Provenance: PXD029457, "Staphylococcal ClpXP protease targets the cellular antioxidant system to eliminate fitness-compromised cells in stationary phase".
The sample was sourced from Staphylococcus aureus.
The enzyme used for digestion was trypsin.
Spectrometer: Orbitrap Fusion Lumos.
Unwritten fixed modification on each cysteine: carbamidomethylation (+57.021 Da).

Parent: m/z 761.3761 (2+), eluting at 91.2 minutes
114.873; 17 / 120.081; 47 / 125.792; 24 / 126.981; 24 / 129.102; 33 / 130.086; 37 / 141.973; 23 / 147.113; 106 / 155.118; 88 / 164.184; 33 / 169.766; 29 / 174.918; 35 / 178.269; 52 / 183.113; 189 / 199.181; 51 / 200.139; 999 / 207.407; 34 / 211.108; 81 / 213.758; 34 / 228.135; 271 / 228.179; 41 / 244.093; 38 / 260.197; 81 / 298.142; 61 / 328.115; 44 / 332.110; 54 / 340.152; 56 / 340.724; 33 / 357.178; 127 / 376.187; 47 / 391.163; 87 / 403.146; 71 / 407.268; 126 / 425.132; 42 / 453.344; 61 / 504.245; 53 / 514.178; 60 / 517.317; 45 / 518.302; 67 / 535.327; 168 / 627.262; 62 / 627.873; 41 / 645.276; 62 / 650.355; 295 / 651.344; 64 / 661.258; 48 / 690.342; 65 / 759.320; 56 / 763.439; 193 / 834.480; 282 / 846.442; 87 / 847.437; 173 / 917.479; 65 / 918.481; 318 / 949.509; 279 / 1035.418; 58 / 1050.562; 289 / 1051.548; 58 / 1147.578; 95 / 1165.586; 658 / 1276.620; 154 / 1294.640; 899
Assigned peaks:
147.113 y1 +K
260.197 y2 +I
407.268 y3 +F
535.327 y4 +Q
650.355 y5 +D
763.439 y6 +I
834.480 y7 +A
949.509 y8 +D
1050.562 y9 +T
1165.586 y10 +D
1294.640 y11 +E
228.135 b2 +NL
357.178 b3 +E
759.320 b7
129.102 y1-H2O
130.086 y1-NH3
517.317 y4-H2O
518.302 y4-NH3
1147.578 y10-H2O
1276.620 y11-H2O
211.108 b2-NH3
340.152 b3-NH3
200.139 a2
244.093 int DQ
332.110 int DTD
391.163 int DQF
403.146 int DTDA
504.245 int IDQF
120.081 imm(F)
Best candidate: NLEDTDAIDQFIK (near certain)
Molecular formula: C66H104N16O25; Theoretical neutral mass: 1520.7359 Da; Backbone bonds with an ion: 11 of 12; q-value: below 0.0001; Source protein: Coenzyme A disulfide reductase (cdr, Q99VC0); Residues: 132-144; Organism: Staphylococcus aureus; Measured neutral mass: 1520.738 Da; Order not fixed by the main ion series: N1-L2